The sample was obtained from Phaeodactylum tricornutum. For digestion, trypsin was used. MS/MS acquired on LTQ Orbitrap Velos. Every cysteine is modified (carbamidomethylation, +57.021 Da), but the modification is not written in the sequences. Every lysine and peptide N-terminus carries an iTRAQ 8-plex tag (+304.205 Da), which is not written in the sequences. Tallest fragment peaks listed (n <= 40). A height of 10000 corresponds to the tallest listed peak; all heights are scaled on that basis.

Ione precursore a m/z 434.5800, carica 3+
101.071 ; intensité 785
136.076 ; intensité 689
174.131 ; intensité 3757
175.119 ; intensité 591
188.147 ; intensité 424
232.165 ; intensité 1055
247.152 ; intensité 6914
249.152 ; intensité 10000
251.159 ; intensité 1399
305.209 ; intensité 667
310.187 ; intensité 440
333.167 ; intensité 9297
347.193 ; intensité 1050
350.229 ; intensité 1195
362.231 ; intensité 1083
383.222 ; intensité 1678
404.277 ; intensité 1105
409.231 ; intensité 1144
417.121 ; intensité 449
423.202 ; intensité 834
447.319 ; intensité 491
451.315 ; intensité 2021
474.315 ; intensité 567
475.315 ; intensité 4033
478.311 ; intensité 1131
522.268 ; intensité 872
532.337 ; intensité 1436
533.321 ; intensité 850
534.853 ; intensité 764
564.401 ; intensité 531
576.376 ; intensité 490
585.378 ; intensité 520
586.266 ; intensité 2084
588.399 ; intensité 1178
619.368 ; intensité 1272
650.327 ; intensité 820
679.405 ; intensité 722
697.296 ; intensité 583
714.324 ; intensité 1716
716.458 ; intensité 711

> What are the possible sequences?
GLLQYTM(+15.99)R
Confidence: almost certain
Other possibilities: -

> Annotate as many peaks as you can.
475.32 (b2); 586.27 (y4); 714.32 (y5); 588.40 (b3); 362.23 (b1); 522.27 (y4-CH4SO); 423.20 (y3); 650.33 (y5-CH4SO); 101.07 (imm Q); 716.46 (b4); 136.08 (imm Y); 175.12 (y1); 697.30 (y5-NH3); 447.32 (a2)

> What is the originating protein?
Transcription elongation factor SPT5 (PHATRDRAFT_47388, B7G376), residues 275 to 282.